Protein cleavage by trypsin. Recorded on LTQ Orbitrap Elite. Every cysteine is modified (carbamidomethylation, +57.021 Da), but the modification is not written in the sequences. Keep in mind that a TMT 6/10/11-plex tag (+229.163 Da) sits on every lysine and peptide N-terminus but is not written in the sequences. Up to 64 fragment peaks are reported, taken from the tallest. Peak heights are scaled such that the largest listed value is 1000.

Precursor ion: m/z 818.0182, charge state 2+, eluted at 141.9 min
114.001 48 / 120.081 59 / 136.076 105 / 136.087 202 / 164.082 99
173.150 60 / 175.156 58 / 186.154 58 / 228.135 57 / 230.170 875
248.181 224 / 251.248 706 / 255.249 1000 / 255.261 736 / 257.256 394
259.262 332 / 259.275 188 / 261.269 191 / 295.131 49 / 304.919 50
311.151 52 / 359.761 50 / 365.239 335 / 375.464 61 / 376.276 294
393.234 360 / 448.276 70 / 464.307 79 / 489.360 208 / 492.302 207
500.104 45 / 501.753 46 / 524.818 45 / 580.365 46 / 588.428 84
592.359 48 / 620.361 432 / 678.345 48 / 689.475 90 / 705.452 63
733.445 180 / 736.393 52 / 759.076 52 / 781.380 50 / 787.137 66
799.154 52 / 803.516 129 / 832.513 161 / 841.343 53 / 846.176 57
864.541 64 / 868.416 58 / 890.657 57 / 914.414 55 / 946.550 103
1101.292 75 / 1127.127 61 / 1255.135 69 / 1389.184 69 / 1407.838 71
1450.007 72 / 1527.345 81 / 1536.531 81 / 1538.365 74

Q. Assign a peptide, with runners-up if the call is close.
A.
1. YVQLVNTVLK, confident

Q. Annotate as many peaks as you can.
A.
mz,ion
376.276,y1
489.360,y2
588.428,y3
689.475,y4
803.516,y5
393.234,b1
492.302,b2
620.361,b3
733.445,b4
832.513,b5
946.550,b6
365.239,a1
464.307,a2
592.359,a3
705.452,a4
136.076,immonium Y
230.170,cleaved tag

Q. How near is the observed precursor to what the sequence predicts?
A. Using the theoretical m/z of 818.0159, one obtains an error of +2.8 ppm.